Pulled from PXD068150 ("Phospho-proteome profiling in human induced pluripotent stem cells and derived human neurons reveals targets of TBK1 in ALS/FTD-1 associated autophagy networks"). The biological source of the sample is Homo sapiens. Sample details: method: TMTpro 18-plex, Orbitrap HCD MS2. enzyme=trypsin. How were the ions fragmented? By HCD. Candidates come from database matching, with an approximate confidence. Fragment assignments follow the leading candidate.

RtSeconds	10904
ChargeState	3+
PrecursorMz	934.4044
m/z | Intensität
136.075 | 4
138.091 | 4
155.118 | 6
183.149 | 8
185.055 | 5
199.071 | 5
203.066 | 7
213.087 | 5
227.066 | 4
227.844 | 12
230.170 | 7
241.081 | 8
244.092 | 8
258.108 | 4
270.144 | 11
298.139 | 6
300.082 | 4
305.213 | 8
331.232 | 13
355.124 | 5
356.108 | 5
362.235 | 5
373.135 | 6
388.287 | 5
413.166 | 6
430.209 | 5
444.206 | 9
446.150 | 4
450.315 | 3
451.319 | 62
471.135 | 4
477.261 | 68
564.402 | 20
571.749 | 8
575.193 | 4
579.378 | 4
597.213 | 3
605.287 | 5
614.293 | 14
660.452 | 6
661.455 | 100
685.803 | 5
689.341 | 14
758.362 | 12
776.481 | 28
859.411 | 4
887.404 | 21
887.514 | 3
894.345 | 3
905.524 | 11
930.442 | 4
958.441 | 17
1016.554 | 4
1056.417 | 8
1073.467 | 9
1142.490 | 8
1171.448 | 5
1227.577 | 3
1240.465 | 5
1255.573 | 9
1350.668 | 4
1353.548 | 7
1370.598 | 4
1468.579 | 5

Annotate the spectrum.
185.06 int DS-H2O; 203.07 int DS; 213.09 int DP; 244.09 int DQ; 258.11 int QE; 305.21 tag ion; 331.23 y3++; 355.12 int DQE-H2O; 362.24 b1+; 373.14 int DQE; 446.15 int DSDQ; 451.32 y1+; 477.26 b2+; 564.40 y2+; 661.46 y3+; 689.34 b4+; 758.36 b5-H3PO4+; 776.48 y4+; 887.40 b6-H3PO4+; 887.51 y5-H2O+; 905.52 y5+; 958.44 b7-H3PO4+; 1016.55 y6-NH3+; 1056.42 b7+; 1073.47 b8-H3PO4+; 1171.45 b8+; 1240.47 b9-H3PO4+; 1350.67 y9+; 1353.55 b10-H3PO4+; 1468.58 b11-H3PO4+

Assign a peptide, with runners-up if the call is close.
(tmtpro)-GDPDS(ph)EADS(ph)IDSDQEDPLK(tmtpro) 0.99